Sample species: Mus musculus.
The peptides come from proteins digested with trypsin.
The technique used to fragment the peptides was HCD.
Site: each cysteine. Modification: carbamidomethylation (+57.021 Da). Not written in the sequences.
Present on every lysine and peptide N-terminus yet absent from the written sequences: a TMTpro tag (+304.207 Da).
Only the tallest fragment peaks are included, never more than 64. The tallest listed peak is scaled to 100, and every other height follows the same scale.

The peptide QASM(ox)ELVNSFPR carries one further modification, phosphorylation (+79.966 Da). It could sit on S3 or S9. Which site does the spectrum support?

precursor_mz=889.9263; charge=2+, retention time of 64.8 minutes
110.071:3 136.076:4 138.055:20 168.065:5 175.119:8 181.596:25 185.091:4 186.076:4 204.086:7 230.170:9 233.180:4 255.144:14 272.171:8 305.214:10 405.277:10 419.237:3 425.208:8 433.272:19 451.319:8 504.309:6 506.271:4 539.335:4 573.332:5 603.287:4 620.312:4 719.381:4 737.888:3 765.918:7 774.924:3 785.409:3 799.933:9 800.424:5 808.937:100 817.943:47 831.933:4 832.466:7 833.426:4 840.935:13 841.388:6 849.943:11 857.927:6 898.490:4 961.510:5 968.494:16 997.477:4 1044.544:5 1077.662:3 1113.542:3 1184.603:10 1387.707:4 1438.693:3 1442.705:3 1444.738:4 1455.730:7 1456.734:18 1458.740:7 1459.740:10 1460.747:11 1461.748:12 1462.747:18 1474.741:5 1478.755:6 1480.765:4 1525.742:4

The site turns out to be S3: QAS(ph)M(ox)ELVNSFPR. S3, not S9, is consistent with y_5 at 620.312, y_7 at 832.466 and y_8 at 961.510.

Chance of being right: 99%
Peak identities: b_1 at 433.272, y_2-NH3 at 255.144, p-H3PO4++ at 840.935, a_1 at 405.277, whole tag at 305.214, y_1 at 175.119, y_2 at 272.171, y_7 at 832.466, p-CH4SO++ at 857.927, b_2 at 504.309, y_9-CH4SO at 1044.544, y_8 at 961.510, b_3-H3PO4 at 573.332, y_5 at 620.312, y_5-NH3 at 603.287, y_4 at 506.271, y_6 at 719.381, y_3 at 419.237